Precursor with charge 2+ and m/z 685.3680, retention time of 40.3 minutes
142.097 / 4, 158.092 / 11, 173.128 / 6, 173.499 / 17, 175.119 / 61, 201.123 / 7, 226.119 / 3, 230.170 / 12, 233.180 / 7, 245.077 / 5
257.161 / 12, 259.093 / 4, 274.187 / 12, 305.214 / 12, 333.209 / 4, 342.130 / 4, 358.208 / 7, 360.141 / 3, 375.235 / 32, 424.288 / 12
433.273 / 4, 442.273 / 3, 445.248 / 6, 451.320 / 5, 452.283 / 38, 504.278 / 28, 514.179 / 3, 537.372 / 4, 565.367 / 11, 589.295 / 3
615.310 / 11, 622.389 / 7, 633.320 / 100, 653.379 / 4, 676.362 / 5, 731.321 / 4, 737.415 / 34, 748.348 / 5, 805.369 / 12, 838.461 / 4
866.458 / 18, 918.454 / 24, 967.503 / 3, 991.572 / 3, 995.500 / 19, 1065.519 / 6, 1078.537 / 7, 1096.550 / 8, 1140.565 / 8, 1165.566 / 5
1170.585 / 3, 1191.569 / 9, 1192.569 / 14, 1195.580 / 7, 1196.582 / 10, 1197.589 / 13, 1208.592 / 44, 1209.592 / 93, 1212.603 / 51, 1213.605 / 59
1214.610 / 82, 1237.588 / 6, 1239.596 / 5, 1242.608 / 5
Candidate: (tmtpro)-FLGDEETVR, very strong, 99%
Chemical formula: C54[13C]7H97N13[15N]2O20
Monoisotopic mass: 1368.7210 Da
Precursor error: +0.3 ppm
Intensity explained: 51%
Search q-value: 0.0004
Matched peaks:
142.097 / 4 <?>, 158.092 / 11 <y1-NH3>, 173.128 / 6 <internal TV-CO>, 173.499 / 17 <?>, 175.119 / 61 <y1>, 201.123 / 7 <internal TV>, 226.119 / 3 <?>, 230.170 / 12 <?>, 233.180 / 7 <?>, 245.077 / 5 <internal DE>
257.161 / 12 <y2-NH3>, 259.093 / 4 <internal EE>, 274.187 / 12 <y2>, 305.214 / 12 <intact tag>, 333.209 / 4 <?>, 342.130 / 4 <internal EET-H2O>, 358.208 / 7 <y3-NH3>, 360.141 / 3 <internal EET>, 375.235 / 32 <y3>, 424.288 / 12 <a1>
433.273 / 4 <?>, 442.273 / 3 <?>, 445.248 / 6 <?>, 451.320 / 5 <?>, 452.283 / 38 <b1>, 504.278 / 28 <y4>, 514.179 / 3 <?>, 537.372 / 4 <a2>, 565.367 / 11 <b2>, 589.295 / 3 <?>
615.310 / 11 <y5-H2O>, 622.389 / 7 <b3>, 633.320 / 100 <y5>, 653.379 / 4 <?>, 676.362 / 5 <prec-H2O²⁺>, 731.321 / 4 <y6-NH3>, 737.415 / 34 <b4>, 748.348 / 5 <y6>, 805.369 / 12 <y7>, 838.461 / 4 <a5>
866.458 / 18 <b5>, 918.454 / 24 <y8>, 967.503 / 3 <a6>, 991.572 / 3 <?>, 995.500 / 19 <b6>, 1065.519 / 6 <?>, 1078.537 / 7 <b7-H2O>, 1096.550 / 8 <b7>, 1140.565 / 8 <?>, 1165.566 / 5 <?>
1170.585 / 3 <?>, 1191.569 / 9 <?>, 1192.569 / 14 <?>, 1195.580 / 7 <?>, 1196.582 / 10 <?>, 1197.589 / 13 <?>, 1208.592 / 44 <?>, 1209.592 / 93 <?>, 1212.603 / 51 <?>, 1213.605 / 59 <?>
1214.610 / 82 <?>, 1237.588 / 6 <?>, 1239.596 / 5 <?>, 1242.608 / 5 <?>

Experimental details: In terms of species, the sample is from Rattus norvegicus. Enzyme: trypsin. Note that the data were acquired on Orbitrap Fusion with HCD fragmentation.